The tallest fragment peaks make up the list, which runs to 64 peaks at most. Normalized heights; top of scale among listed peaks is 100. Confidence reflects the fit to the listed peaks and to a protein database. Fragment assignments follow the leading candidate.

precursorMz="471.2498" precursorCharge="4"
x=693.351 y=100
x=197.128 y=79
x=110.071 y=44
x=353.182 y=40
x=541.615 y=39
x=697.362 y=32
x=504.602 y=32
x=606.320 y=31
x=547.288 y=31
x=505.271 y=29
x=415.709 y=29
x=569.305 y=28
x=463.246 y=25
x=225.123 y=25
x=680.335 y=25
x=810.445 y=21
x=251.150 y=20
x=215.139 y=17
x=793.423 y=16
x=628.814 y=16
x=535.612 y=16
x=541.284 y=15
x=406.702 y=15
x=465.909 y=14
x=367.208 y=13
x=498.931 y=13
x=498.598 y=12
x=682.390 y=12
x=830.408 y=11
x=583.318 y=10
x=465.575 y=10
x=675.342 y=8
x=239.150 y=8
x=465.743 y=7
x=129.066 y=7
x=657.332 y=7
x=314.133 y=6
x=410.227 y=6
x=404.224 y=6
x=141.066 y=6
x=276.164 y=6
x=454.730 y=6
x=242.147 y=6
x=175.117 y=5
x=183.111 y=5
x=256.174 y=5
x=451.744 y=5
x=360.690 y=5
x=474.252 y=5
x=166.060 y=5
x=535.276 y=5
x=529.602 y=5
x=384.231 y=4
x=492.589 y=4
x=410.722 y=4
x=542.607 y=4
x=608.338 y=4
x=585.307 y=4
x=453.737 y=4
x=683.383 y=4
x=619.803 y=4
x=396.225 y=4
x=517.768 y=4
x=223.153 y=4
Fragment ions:
| m/z | ion |
|---|---|
| 175.117 | y1 |
| 276.164 | y2 |
| 404.224 | y3 |
| 505.271 | y4 |
| 606.320 | y5 |
| 693.351 | y6 |
| 830.408 | y7 |
| 415.709 | y7 2+ |
| 628.814 | y11 2+ |
| 504.602 | y13 3+ |
| 547.288 | y14 3+ |
| 675.342 | y6-H2O |
| 406.702 | y7-H2O 2+ |
| 463.246 | y8-H2O 2+ |
| 619.803 | y11-H2O 2+ |
| 225.123 | b2-H2O |
| 353.182 | b3-H2O |
| 215.139 | a2 |
| 223.153 | LH-CO internal |
| 242.147 | LQ internal |
| 251.150 | LH internal |
| 256.174 | VR internal |
| 314.133 | PTD internal |
| 110.071 | imm(H) |
Possible sequences:
* Q(+0.98)LQVRPTDLHSTTQTR	50%
* QLQ(+0.98)VRPTDLHSTTQTR	40%
* QLQVRPTDLHSTTQTR as its M+1 isotope	5%
Taxon: Homo sapiens
Precursor neutral mass: 1880.970 Da

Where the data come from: Biological source: Homo sapiens. Ions fragmented via HCD.